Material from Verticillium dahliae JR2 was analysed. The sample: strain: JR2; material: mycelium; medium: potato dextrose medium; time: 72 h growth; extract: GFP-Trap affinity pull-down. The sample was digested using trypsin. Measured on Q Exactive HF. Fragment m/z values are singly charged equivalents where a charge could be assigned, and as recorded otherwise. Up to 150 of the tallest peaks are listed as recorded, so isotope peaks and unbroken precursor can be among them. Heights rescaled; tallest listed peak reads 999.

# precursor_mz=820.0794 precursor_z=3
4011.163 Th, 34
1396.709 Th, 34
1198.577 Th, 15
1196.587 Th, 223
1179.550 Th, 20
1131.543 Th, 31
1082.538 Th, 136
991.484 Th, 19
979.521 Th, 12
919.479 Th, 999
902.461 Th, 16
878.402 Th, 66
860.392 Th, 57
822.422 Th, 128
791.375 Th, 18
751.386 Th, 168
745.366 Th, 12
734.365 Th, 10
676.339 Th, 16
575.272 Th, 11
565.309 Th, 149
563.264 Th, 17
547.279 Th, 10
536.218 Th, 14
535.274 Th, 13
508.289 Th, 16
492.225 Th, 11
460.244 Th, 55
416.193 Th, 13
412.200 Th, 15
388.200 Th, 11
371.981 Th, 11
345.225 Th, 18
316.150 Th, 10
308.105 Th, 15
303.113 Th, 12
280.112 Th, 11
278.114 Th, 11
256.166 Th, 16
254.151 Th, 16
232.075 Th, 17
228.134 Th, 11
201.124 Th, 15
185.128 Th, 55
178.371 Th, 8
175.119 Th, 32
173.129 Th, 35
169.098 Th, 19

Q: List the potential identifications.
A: LAAC[Carbamidomethyl]FLDSLASLNYPAWGYGLR, probability 99%

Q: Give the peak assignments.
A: 169.10: PA internal; 173.13: SL-CO internal; 175.12: y(1); 185.13: b(2); 201.12: SL internal; 228.13: LN internal; 232.08: AC[Carbamidomethyl] internal; 256.17: b(3); 278.11: NY internal; 280.11: C[Carbamidomethyl]F-CO internal; 303.11: AAC[Carbamidomethyl] internal; 308.11: C[Carbamidomethyl]F internal; 316.15: LDS internal; 345.23: y(3); 388.20: a(4); 412.20: PAWG internal; 416.19: b(4); 460.24: y(8)++; 492.23: AC[Carbamidomethyl]FL internal; 508.29: y(4); 536.22: C[Carbamidomethyl]FLD internal; 563.26: b(5); 565.31: y(5); 676.34: b(6); 734.37: y(13)++; 751.39: y(6); 791.38: b(7); 822.42: y(7); 860.39: b(8)-H2O; 878.40: b(8); 902.46: y(8)-NH3; 919.48: y(8); 991.48: b(9); 1082.54: y(9); 1131.54: b(11)-H2O; 1179.55: y(10)-NH3; 1196.59: y(10); 1396.71: y(12)

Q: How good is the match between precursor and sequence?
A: Since the calculated m/z is 820.0790, the error works out to +0.5 ppm.

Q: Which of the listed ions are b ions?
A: b2, b3, b4, b5, b6, b7, b8 and b9.

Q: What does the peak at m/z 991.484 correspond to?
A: The peak at m/z 991.484 is assigned to b(9), which represents the first 9 residues (LAACFLDSL), charge 1+.